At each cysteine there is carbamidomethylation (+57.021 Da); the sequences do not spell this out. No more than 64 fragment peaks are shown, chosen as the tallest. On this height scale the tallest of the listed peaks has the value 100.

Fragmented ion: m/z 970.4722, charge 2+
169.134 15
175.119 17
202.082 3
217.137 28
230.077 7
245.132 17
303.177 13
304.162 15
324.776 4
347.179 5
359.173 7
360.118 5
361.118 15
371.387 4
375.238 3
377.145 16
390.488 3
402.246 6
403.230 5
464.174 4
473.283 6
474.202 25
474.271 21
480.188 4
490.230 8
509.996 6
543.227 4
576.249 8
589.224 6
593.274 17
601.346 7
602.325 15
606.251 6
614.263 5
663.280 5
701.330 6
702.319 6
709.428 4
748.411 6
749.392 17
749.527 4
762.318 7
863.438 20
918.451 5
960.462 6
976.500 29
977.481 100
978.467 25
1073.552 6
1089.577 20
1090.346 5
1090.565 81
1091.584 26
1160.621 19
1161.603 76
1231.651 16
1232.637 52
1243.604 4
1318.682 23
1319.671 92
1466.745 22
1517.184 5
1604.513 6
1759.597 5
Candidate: LMNDFSAALNNFQ[Deamidated]AVQR, 0.40; LMNDFSAALNNFQAVQ[Deamidated]R, 0.35; LMNDFSAALNN[Deamidated]FQAVQR, 0.20
Protein's organism: Homo sapiens
Fragment ions for the leading candidate:
169.134 15 ?
175.119 17 y1
202.082 3 internal ND-CO
217.137 28 a2
230.077 7 internal ND
245.132 17 b2
303.177 13 y2
304.162 15 ?
324.776 4 ?
347.179 5 ?
359.173 7 b3
360.118 5 ?
361.118 15 internal MND
371.387 4 ?
375.238 3 ?
377.145 16 internal NDF
390.488 3 ?
402.246 6 y3
403.230 5 ?
464.174 4 ?
473.283 6 y4
474.202 25 b4
474.271 21 ?
480.188 4 ?
490.230 8 ?
509.996 6 ?
543.227 4 ?
576.249 8 ?
589.224 6 ?
593.274 17 ?
601.346 7 ?
602.325 15 y5
606.251 6 ?
614.263 5 ?
663.280 5 ?
701.330 6 ?
702.319 6 ?
709.428 4 ?
748.411 6 ?
749.392 17 y6
749.527 4 ?
762.318 7 b7-NH3
863.438 20 y7
918.451 5 ?
960.462 6 y8-NH3
976.500 29 ?
977.481 100 y8
978.467 25 ?
1073.552 6 ?
1089.577 20 ?
1090.346 5 ?
1090.565 81 y9
1091.584 26 ?
1160.621 19 ?
1161.603 76 y10
1231.651 16 ?
1232.637 52 y11
1243.604 4 ?
1318.682 23 ?
1319.671 92 y12
1466.745 22 y13
1517.184 5 ?
1604.513 6 ?
1759.597 5 ?

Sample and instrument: The sample was taken from Homo sapiens. Protease used: trypsin. Which fragmentation method? HCD.